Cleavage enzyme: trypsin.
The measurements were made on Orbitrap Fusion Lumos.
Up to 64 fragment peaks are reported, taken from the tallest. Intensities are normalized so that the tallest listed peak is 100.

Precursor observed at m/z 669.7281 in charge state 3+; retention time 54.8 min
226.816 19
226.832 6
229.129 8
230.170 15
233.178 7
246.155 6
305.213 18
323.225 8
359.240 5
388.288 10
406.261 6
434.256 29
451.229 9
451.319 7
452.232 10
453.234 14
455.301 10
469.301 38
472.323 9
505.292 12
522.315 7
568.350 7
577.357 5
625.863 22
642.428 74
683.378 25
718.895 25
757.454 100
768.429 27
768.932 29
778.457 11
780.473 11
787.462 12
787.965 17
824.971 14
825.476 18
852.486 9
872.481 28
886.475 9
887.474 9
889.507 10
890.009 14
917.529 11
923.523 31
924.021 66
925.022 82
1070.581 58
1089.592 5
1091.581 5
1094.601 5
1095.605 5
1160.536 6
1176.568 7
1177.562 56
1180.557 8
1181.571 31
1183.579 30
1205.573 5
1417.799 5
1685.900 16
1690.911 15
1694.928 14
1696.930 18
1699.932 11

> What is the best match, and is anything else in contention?
(tmtpro)-EAK(tmtpro)PTN(deam)DAVLIAR (confidence 99%)

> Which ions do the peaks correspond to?
757.45 = y7, 642.43 = y6, 1070.58 = y10, 469.30 = b3^2, 434.26 = b1, 768.93 = b9^2+i, 872.48 = y8, 768.43 = b9^2, 718.90 = b8^2, 683.38 = b7^2, 625.86 = b6^2, 825.48 = b10^2+i, 305.21 = intact tag, 787.97 = y12^2+i, 824.97 = b10^2, 787.46 = y12^2, 505.29 = b2, 778.46 = y12-H2O^2, 455.30 = y4-NH3, 472.32 = y4, 229.13 = y2-NH3, 568.35 = b5^2, 406.26 = a1, 246.16 = y2, 359.24 = y3

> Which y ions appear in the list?
y2, y3, y4, y6, y7, y8, y10 and y12.

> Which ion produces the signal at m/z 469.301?
Peak at m/z 469.301, assigned b3^2: the first 3 residues (EAK), charge 2+.

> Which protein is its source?
Polyribonucleotide nucleotidyltransferase (pnp, Q6MMS2), residues 78 to 90.